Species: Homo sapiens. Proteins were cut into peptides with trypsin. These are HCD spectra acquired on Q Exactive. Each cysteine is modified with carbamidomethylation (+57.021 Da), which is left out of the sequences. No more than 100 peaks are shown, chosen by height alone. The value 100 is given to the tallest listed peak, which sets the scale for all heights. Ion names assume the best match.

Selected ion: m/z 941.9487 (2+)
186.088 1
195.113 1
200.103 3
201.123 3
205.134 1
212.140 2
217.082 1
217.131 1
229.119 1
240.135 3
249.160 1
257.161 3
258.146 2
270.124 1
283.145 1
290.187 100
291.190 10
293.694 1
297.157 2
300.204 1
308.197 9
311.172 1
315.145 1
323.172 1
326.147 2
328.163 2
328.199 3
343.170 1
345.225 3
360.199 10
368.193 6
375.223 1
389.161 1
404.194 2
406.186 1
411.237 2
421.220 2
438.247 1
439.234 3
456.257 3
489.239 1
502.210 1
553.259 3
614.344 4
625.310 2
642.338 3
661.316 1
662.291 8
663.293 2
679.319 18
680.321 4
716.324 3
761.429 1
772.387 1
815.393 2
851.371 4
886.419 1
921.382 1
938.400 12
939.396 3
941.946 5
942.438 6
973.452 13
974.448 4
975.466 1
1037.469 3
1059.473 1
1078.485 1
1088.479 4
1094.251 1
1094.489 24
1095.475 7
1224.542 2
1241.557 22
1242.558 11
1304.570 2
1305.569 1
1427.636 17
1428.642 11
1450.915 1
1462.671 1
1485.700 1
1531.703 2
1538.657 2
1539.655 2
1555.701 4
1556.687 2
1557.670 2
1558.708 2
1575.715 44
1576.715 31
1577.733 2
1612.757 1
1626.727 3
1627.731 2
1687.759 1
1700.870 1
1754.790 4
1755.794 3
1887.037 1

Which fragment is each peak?
200.10  internal-GAA
240.14  b3-17
257.16  b3
300.20  a4
311.17  b4-17
328.16  internal-GAAQ
328.20  b4
343.17  y3-17
360.20  y3
438.25  b5-18
439.23  b5-17
456.26  b5
489.24  y4
614.34  a6
625.31  b6-17
642.34  b6
662.29  y5-17
663.29  y5-17+i
679.32  y5
680.32  y5+i
772.39  b7-17
851.37  y7
938.40  y8
939.40  y8+i
941.95  precursor^2
1037.47  y9
1094.49  y10
1224.54  y11-17
1241.56  y11
1242.56  y11+i
1427.64  y12
1428.64  y12+i
1538.66  y13-17
1539.66  y13-17+i
1555.70  y13
1626.73  y14
1627.73  y14+i
1754.79  y16
1755.79  y16+i

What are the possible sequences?
* KGAAQWFGVSGDW(+3.99)EGQR, 0.90

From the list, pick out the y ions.
y3, y4, y5, y7, y8, y9, y10, y11, y12, y13, y14 and y16.

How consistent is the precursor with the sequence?
Computed m/z 941.9452, giving +3.7 ppm error.